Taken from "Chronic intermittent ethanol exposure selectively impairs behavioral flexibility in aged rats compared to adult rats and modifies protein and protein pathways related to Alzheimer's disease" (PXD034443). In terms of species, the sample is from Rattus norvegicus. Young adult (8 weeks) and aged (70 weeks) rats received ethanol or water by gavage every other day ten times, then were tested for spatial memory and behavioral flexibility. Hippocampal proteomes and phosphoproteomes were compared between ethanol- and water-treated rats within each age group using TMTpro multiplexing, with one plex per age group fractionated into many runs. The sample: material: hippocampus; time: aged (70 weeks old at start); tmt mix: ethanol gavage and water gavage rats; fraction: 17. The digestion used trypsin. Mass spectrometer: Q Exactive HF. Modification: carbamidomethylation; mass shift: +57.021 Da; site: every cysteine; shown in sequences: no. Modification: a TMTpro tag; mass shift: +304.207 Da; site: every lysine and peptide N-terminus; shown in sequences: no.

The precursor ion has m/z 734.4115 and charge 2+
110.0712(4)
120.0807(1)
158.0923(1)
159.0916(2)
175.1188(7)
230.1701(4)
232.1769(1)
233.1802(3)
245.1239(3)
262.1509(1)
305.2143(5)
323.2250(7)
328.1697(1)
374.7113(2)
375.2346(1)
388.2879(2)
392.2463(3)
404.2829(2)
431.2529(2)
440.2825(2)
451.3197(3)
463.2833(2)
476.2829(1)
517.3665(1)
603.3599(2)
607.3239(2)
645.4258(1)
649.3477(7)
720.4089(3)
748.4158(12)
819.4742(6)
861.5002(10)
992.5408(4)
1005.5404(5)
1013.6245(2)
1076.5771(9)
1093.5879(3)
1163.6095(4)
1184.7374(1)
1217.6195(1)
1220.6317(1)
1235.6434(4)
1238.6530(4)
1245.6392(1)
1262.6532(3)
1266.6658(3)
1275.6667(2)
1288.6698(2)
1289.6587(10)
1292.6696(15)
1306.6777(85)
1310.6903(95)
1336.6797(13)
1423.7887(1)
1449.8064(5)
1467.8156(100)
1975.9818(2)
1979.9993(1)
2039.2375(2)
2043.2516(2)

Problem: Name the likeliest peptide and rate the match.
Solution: SAGEVLMTISR, 99%

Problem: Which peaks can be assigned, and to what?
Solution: [(158.0923, "y1-NH3+"), (175.1188, "y1+"), (245.1239, "y2-NH3+"), (262.1509, "y2+"), (305.2143, "tag ion"), (375.2346, "y3+"), (392.2463, "b1+"), (463.2833, "b2+"), (476.2829, "y4+"), (607.3239, "y5+"), (649.3477, "b4+"), (720.4089, "y6+"), (748.4158, "b5+"), (819.4742, "y7+"), (861.5002, "b6+"), (992.5408, "b7+"), (1005.5404, "y9+"), (1076.5771, "y10+"), (1093.5879, "b8+"), (1467.8156, "prec+")]